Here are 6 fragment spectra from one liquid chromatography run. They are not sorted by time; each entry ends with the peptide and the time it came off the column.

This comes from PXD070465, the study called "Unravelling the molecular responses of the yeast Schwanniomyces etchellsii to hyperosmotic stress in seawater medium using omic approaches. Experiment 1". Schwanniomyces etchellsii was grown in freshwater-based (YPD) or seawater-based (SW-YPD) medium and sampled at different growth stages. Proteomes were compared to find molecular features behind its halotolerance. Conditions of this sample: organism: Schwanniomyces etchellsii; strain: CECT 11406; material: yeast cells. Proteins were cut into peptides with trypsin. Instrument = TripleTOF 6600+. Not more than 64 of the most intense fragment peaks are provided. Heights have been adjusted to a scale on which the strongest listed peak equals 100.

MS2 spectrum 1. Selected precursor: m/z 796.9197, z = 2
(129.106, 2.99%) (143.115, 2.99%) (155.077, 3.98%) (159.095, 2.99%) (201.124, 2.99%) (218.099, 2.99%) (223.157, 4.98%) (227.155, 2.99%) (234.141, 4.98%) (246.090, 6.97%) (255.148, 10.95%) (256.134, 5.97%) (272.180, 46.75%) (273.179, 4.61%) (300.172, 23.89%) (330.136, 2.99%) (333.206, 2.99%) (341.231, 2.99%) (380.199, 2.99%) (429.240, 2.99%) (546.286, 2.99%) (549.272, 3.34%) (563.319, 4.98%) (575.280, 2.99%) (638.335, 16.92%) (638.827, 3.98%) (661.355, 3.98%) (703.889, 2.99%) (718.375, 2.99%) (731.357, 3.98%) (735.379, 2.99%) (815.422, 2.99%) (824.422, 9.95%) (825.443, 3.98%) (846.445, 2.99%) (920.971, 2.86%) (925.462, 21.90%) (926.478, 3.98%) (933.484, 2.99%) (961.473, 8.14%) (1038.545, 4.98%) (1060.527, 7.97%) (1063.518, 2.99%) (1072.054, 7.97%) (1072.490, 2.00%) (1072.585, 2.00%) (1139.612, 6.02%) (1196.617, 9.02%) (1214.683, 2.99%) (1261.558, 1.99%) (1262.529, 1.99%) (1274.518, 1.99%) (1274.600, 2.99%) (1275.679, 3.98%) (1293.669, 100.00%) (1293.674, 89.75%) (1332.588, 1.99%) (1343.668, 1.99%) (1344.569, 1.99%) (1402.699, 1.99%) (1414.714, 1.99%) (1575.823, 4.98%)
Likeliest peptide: WIPGTITNFTEVSK, probability 99%
Peak labels: 234.141: y(2), 272.180: a(2), 300.172: b(2), 546.286: y(5)-17, 638.335: y(12)-18^2, 638.827: y(12)-17^2, 703.889: y(13)^2, 824.422: y(7), 925.462: y(8), 1038.545: y(9), 1139.612: y(10), 1196.617: y(11), 1275.679: y(12)-18, 1293.669: y(12)
Eluted at 27.5 min

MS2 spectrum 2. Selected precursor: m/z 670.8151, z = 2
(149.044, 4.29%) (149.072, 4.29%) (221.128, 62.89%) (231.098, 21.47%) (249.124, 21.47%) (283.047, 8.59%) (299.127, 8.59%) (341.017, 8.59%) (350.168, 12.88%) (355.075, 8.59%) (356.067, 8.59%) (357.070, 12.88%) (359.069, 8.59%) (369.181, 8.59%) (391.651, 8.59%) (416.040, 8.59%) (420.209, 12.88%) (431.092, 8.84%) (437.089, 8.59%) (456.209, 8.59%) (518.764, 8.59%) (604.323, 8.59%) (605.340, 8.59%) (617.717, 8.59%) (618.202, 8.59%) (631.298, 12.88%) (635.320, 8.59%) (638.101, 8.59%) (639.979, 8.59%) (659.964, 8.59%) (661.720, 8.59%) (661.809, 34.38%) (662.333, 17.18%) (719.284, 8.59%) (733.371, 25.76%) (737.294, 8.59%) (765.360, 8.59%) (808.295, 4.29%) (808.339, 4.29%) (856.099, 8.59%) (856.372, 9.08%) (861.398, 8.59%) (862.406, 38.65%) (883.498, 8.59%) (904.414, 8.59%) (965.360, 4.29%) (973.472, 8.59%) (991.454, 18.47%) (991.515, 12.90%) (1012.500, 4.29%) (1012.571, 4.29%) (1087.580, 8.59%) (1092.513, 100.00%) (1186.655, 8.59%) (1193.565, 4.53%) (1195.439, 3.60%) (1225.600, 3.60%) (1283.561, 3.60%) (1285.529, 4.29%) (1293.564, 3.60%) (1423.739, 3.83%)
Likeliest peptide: TFTEEEAIDSAK, probability 99%
Peak labels: 221.128: a(2), 231.098: internal TE, 249.124: b(2), 350.168: b(3), 420.209: y(4), 604.323: y(6), 661.809: parent-18^2, 719.284: b(6)-18, 733.371: y(7), 737.294: b(6), 808.339: b(7), 862.406: y(8), 991.454: y(9), 1092.513: y(10)
Eluted at 15.4 min

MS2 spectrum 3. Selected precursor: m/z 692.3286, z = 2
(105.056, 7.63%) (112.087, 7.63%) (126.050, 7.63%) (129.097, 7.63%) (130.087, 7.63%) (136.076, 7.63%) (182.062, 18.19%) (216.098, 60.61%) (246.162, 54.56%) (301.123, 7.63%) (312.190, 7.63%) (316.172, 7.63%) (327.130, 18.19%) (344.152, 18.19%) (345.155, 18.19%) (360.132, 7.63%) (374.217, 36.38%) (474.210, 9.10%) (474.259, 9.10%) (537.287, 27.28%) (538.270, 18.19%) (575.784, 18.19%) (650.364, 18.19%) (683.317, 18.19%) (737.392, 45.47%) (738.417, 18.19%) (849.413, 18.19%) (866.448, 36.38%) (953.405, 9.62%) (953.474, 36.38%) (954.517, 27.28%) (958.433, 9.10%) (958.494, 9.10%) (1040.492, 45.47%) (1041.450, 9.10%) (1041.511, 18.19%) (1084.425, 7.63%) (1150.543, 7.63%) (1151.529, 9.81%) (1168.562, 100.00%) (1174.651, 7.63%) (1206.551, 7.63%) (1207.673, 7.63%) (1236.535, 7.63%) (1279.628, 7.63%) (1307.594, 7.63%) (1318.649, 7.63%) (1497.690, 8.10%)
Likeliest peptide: SQQSSESIYQRA, probability 99%
Peak labels: 112.087: imm. R-17, 136.076: imm. Y, 216.098: b(2), 327.130: b(3)-17, 344.152: b(3), 374.217: y(3), 537.287: y(4), 575.784: y(10)-18^2, 650.364: y(5), 683.317: parent-18^2, 737.392: y(6), 849.413: y(7)-17, 866.448: y(7), 953.474: y(8), 1040.492: y(9), 1150.543: y(10)-18, 1151.529: y(10)-17, 1168.562: y(10)
Eluted at 9.9 min

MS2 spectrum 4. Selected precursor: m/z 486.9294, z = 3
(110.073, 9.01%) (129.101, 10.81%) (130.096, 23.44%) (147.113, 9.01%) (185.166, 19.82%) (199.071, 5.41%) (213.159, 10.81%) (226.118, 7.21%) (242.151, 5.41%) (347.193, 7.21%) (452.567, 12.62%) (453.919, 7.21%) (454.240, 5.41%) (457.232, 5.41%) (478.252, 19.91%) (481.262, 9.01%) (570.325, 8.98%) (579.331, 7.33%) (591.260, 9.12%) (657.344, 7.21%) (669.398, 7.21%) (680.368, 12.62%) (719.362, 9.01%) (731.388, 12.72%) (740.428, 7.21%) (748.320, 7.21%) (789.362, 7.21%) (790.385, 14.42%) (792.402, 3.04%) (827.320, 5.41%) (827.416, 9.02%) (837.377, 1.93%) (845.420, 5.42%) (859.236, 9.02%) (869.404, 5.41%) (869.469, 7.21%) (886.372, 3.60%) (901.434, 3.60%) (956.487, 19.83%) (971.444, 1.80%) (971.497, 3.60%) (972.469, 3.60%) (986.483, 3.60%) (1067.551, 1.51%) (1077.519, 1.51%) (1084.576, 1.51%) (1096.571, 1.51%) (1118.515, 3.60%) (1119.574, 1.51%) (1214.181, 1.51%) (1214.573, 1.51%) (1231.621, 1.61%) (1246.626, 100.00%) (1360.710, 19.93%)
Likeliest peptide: VLKDNVAKEDAEK, probability 99%
Peak labels: 129.101: y(1)-18, 147.113: y(1), 185.166: a(2), 213.159: b(2), 347.193: y(3), 481.262: parent-17^3, 570.325: b(5), 591.260: y(5), 669.398: b(6), 680.368: y(12)^2, 719.362: y(6), 740.428: b(7), 790.385: y(7), 986.483: y(9)-17, 1118.515: y(10), 1246.626: y(11)
Eluted at 5.1 min

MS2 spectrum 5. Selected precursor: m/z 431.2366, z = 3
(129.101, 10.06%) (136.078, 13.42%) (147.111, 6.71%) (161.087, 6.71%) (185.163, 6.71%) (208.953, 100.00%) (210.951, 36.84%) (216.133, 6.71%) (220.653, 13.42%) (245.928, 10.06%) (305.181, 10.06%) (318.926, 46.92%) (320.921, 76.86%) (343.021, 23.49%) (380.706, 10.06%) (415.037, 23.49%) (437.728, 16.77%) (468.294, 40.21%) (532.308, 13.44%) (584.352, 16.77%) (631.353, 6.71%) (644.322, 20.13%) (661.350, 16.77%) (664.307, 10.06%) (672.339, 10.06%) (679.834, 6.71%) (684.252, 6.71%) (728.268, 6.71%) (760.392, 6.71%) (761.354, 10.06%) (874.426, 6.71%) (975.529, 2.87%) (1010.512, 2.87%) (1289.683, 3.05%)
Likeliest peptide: TRPIYENIASK, probability 99%
Peak labels: 129.101: y(1)-18, 136.078: imm. Y, 147.111: y(1), 216.133: y(2)-18, 305.181: y(3), 380.706: b(6)^2, 437.728: b(7)^2, 468.294: b(4), 532.308: y(5), 631.353: b(5), 644.322: y(6)-17, 661.350: y(6), 760.392: b(6), 874.426: b(7)
Eluted at 12.4 min

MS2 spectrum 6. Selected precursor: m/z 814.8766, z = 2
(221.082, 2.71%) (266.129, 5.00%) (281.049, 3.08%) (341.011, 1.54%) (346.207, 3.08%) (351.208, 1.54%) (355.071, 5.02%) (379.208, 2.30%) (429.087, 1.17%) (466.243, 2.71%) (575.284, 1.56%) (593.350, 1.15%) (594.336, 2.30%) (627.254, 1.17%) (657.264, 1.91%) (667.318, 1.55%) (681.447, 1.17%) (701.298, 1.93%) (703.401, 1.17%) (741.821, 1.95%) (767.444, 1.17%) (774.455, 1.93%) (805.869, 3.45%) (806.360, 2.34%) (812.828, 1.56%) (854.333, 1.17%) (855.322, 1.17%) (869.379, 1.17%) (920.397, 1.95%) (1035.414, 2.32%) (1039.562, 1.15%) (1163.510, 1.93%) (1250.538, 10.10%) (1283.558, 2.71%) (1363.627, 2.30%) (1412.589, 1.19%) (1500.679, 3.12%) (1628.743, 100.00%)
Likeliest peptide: AGHISKDC(cam)NAGGDAGAK, probability 99%
Peak labels: 266.129: b(3), 346.207: y(4), 379.208: b(4), 466.243: b(5), 575.284: y(7), 594.336: b(6), 741.821: b(16)^2, 805.869: parent-18^2, 806.360: parent-17^2, 869.379: b(8), 920.397: y(10), 1035.414: y(11), 1163.510: y(12), 1250.538: y(13), 1283.558: b(13), 1363.627: y(14), 1500.679: y(15), 1628.743: parent
Eluted at 3.8 min